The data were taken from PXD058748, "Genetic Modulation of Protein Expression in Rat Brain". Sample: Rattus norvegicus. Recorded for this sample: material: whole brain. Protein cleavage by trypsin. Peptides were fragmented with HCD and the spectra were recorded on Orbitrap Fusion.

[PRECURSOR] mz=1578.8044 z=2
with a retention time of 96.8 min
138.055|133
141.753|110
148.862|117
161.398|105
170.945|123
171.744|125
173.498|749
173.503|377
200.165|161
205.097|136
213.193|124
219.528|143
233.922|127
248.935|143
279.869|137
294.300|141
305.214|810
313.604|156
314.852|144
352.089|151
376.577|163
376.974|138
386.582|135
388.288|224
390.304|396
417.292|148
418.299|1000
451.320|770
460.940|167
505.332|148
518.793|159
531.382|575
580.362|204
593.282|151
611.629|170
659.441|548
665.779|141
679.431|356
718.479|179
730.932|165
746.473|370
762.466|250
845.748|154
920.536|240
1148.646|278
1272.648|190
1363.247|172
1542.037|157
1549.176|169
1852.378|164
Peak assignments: b1 at 418.30, cleaved tag at 305.21, y1 at 451.32, b2 at 531.38, b3 at 659.44, a1 at 390.30, b4 at 746.47, y3 at 679.43, b8 at 1148.65, b6 at 920.54, y2 at 580.36, a4 at 718.48
First choice: [+304.2071]-ILQSSSEVGYDAM[+15.9949]LGDFVNMVEK[+304.2071]
Confidence: weak, 60%
Alternative assignments: [+304.2071]-ILQSSSEVGYDAMLGDFVNM[+15.9949]VEK[+304.2071] [very weak, 30%]